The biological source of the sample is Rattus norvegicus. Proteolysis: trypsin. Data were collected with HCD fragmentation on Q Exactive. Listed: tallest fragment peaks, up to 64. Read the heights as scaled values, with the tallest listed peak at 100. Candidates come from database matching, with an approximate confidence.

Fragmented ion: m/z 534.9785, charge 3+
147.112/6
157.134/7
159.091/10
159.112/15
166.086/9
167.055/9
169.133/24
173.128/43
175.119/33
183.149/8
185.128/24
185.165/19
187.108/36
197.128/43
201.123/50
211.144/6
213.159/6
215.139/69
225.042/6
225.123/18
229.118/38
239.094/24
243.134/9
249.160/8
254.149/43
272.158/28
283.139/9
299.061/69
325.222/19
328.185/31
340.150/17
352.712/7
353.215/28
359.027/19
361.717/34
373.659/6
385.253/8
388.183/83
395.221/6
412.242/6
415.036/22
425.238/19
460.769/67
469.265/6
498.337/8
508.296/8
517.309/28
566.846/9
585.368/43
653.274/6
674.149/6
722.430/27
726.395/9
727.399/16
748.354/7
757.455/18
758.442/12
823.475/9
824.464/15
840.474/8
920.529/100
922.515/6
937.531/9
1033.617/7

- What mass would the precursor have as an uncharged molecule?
  1601.914 Da, calculated as (m/z − 1.00728) × 3.

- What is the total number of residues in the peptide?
  The peptide is 14 residues long.

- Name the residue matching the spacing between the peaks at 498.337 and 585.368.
  The two peaks differ by 87.031; this matches serine (S), residue mass 87.032.

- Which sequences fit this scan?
  EIDIVLPTHSIIPR
Match probability: 0.99

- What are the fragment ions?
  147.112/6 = unassigned
157.134/7 = unassigned
159.091/10 = unassigned
159.112/15 = unassigned
166.086/9 = unassigned
167.055/9 = unassigned
169.133/24 = unassigned
173.128/43 = unassigned
175.119/33 = y1
183.149/8 = unassigned
185.128/24 = unassigned
185.165/19 = unassigned
187.108/36 = unassigned
197.128/43 = unassigned
201.123/50 = unassigned
211.144/6 = unassigned
213.159/6 = unassigned
215.139/69 = a2
225.042/6 = unassigned
225.123/18 = b2-18
229.118/38 = unassigned
239.094/24 = unassigned
243.134/9 = b2
249.160/8 = unassigned
254.149/43 = unassigned
272.158/28 = unassigned
283.139/9 = unassigned
299.061/69 = unassigned
325.222/19 = unassigned
328.185/31 = int DIV
340.150/17 = b3-18
352.712/7 = y6-18^2+
353.215/28 = unassigned
359.027/19 = unassigned
361.717/34 = y6^2+
373.659/6 = unassigned
385.253/8 = y3
388.183/83 = unassigned
395.221/6 = unassigned
412.242/6 = y7^2+
415.036/22 = unassigned
425.238/19 = unassigned
460.769/67 = y8^2+
469.265/6 = unassigned
498.337/8 = y4
508.296/8 = unassigned
517.309/28 = y9^2+
566.846/9 = y10^2+
585.368/43 = y5
653.274/6 = unassigned
674.149/6 = unassigned
722.430/27 = y6
726.395/9 = unassigned
727.399/16 = unassigned
748.354/7 = unassigned
757.455/18 = unassigned
758.442/12 = unassigned
823.475/9 = y7
824.464/15 = unassigned
840.474/8 = unassigned
920.529/100 = y8
922.515/6 = unassigned
937.531/9 = unassigned
1033.617/7 = y9